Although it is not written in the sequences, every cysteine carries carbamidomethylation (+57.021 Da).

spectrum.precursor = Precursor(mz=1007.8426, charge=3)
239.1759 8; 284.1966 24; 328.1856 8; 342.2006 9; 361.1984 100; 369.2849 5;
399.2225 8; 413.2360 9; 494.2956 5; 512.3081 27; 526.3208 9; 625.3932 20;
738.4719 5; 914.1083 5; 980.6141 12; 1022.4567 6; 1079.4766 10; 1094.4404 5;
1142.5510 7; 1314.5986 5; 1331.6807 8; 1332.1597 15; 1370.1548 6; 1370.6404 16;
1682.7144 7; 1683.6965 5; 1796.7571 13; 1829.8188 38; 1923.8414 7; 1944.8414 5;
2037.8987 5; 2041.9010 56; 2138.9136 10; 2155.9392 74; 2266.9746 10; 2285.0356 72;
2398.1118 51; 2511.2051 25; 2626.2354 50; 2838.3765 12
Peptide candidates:
#1 LAVIDLLKNPDVAFFRDENSSSNDWR: 90%
PTMs: none
Precursor error: +2.2 ppm
Explained intensity: 53%
Bond coverage: 10 of 25
Species: Sordaria macrospora
Measured neutral mass: 3020.506 Da
Identified fragments: 361.1984 = y2; 2155.9392 = y18; 2041.9010 = y17; 1829.8188 = y15; 512.3081 = b5; 284.1966 = b3; 625.3932 = b6; 980.6141 = b9; 2138.9136 = y18-NH3; 342.2006 = internal-IDL; 328.1856 = internal-VID; 399.2225 = internal-AVID; 494.2956 = b5-H2O; 1944.8414 = y16; 738.4719 = b7; 1094.4404 = y9

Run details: Biological source: Sordaria macrospora. The sample: strain: R19027 (wild type); genotype: wild type; genome: PRJNA391581; material: mycelium; time: 7 days; medium: BMM liquid medium; method: trypsin digestion, pH 8. The protein sample was treated with trypsin for digestion.